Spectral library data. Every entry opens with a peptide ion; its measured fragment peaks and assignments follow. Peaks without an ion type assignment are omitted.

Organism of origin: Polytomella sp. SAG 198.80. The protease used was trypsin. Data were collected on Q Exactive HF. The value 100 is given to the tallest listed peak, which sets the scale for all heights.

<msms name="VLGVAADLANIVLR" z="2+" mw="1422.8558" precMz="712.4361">
<peak_mz>175.1188 185.1647 213.1594 228.1336 270.1808 299.1698 614.3972 626.3448 685.4272 798.5201 913.5428 984.5829 1055.6185 1211.6990</peak_mz>
<I>2 5 4 2 8 1 3 4 12 23 25 49 100 67</I>
<ion>"y1" "a2" "b2" "internal-NI" "b3" "internal-LAN" "y5" "b7" "y6" "y7" "y8" "y9" "y10" "y12"</ion>
</msms>
Certainty: almost certain, 99%

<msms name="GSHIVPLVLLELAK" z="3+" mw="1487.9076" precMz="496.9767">
<peak_mz>102.0553 110.0714 129.1022 130.0862 147.1129 199.1789 201.1236 211.1464 215.1391 218.1501 227.1756 243.1337 282.1198 296.1665 331.2334 356.2183 395.2045 460.2790 494.2713 573.3574 591.3243 686.4424 704.4109</peak_mz>
<I>3 5 14 8 13 11 7 7 12 11 11 21 29 16 16 36 48 30 99 57 62 100 87</I>
<ion>"imm. E" "imm. H" "y1-H2O" "y1-NH3" "y1" "internal-LL-CO" "y2-NH3" "internal-PL" "internal-LE-CO" "y2" "internal-LL" "internal-LE" "b3" "b6++" "y3" "internal-LLE" "b4" "y4" "b5" "y5" "b6" "y6" "b7"</ion>
</msms>
Certainty: almost certain, 99%

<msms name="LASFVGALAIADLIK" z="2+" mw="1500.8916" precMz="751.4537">
<peak_mz>120.0810 157.1335 185.1284 207.1129 235.1091 242.1500 254.1498 260.1967 272.1602 288.1348 300.1552 306.1450 313.1867 316.1647 334.1746 371.1906 401.2193 405.2144 413.2409 488.3100 557.3078 559.3428 575.3133 628.3489 646.3635 672.4282 741.4214 743.4663 856.5545 927.5801 984.6102 1083.6757</peak_mz>
<I>3 2 5 4 4 2 7 2 6 4 3 2 4 2 2 5 7 2 3 8 4 17 2 3 3 13 3 22 22 15 100 35</I>
<ion>"imm. F" "a2" "b2" "internal-SF-CO" "internal-SF" "internal-GAL" "b3-H2O" "y2" "b3" "internal-ASF-H2O" "internal-IAD" "internal-ASF" "internal-GALA" "internal-SFV-H2O" "internal-SFV" "internal-AIAD" "b4-H2O" "internal-ASFV" "internal-IADL" "y4" "b6-H2O" "y5" "b6" "b7-H2O" "b7" "y6" "b8-H2O" "y7" "y8" "y9" "y10" "y11"</ion>
</msms>
Certainty: almost certain, 99%

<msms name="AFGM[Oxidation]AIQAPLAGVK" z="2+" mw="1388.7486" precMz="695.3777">
<peak_mz>120.0805 129.1018 147.1122 191.1172 303.2031 339.1991 374.2376 423.1662 438.2682 494.2028 584.3730 655.4119 766.4419 783.4708 896.5428 967.5905</peak_mz>
<I>12 13 13 10 8 8 16 13 9 11 100 66 76 88 54 99</I>
<ion>"imm. F" "y1-H2O" "y1" "a2" "y3" "internal-PLAG" "y4" "b4" "internal-PLAGV" "b5" "y6" "y7" "y8-NH3" "y8" "y9" "y10"</ion>
</msms>
Certainty: almost certain, 99%

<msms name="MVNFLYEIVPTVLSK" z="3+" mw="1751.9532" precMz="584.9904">
<peak_mz>136.0752 181.0965 199.1071 203.1207 214.1164 216.1345 231.1160 234.1440 262.1179 280.1649 293.1127 298.1759 322.7013 345.1581 347.2296 361.1839 375.1993 406.1954 411.2578 446.2944 464.2292 492.2264 498.2870 538.2609 547.3426 577.3182 605.3135 626.3828 644.3957 743.4596 768.3649 897.4047</peak_mz>
<I>3 2 3 3 1 1 1 4 2 9 3 10 8 8 9 3 9 2 5 7 4 8 2 2 12 4 5 3 100 20 6 10</I>
<ion>"imm. Y" "internal-PT-H2O" "internal-PT" "a2" "internal-VN" "y2-H2O" "b2" "y2" "internal-NF" "internal-VPT-H2O" "internal-YE" "internal-VPT" "y6++" "b3" "y3" "internal-VNF" "internal-NFL" "internal-LYE" "internal-IVPT" "y4" "a4" "b4" "internal-PTVLS" "internal-NFLY" "y5" "a5" "b5" "y6-H2O" "y6" "y7" "b6" "b7"</ion>
</msms>
Certainty: almost certain, 99%